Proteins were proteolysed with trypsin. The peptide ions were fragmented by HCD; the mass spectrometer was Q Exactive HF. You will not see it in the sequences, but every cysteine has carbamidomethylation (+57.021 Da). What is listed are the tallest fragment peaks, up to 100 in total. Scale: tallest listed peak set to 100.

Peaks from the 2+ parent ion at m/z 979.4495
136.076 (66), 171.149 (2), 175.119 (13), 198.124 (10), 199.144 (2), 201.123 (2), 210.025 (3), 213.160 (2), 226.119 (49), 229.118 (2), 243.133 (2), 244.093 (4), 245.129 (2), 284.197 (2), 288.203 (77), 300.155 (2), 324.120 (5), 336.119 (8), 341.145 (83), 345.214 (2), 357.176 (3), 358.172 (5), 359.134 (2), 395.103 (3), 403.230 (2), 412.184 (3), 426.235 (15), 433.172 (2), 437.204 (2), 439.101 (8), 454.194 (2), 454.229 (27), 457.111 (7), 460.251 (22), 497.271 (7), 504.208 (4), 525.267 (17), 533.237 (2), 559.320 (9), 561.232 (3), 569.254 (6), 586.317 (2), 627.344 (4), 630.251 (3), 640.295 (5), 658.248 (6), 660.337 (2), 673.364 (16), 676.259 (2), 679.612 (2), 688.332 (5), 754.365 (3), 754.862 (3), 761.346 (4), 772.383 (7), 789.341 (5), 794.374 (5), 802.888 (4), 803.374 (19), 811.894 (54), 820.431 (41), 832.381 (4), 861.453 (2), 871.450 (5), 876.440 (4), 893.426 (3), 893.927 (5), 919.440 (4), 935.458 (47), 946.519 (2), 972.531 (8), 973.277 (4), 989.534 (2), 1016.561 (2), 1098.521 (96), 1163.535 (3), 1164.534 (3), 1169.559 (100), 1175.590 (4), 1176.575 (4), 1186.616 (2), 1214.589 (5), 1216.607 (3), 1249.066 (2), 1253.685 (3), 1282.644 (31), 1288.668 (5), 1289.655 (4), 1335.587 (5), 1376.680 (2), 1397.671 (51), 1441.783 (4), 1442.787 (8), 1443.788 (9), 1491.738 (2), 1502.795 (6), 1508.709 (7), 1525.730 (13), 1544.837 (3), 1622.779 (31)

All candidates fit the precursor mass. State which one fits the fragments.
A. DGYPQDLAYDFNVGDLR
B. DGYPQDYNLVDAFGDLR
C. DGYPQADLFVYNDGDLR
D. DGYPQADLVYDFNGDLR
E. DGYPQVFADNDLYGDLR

Option A. For the b and y ions, the match counts are 21 for A, 14 for B, 13 for C, 13 for D and 13 for E.

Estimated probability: 99%
Annotated peaks:
* 175.119 = y1
* 288.203 = y2
* 403.230 = y3
* 460.251 = y4
* 559.320 = y5
* 673.364 = y6
* 820.431 = y7
* 935.458 = y8
* 1098.521 = y9
* 1169.559 = y10
* 1282.644 = y11
* 1397.671 = y12
* 1525.730 = y13
* 1622.779 = y14
* 811.894 = y14++
* 893.426 = y15++
* 336.119 = b3
* 433.172 = b4
* 561.232 = b5
* 676.259 = b6
* 789.341 = b7
* 1508.709 = y13-NH3
* 754.365 = y13-H2O++
* 754.862 = y13-NH3++
* 802.888 = y14-H2O++
* 803.374 = y14-NH3++
* 658.248 = b6-H2O
* 533.237 = a5
* 761.346 = a7
* 198.124 = PQ-CO internal
* 201.123 = DL-CO internal
* 226.119 = PQ internal
* 229.118 = DL internal
* 244.093 = QD internal
* 300.155 = DLA internal
* 341.145 = PQD internal
* 357.176 = QDL internal
* 454.229 = PQDL internal
* 504.208 = YPQD internal
* 525.267 = PQDLA internal
* 688.332 = PQDLAY internal
* 136.076 = immonium Y
* 893.927 = y15++ 13C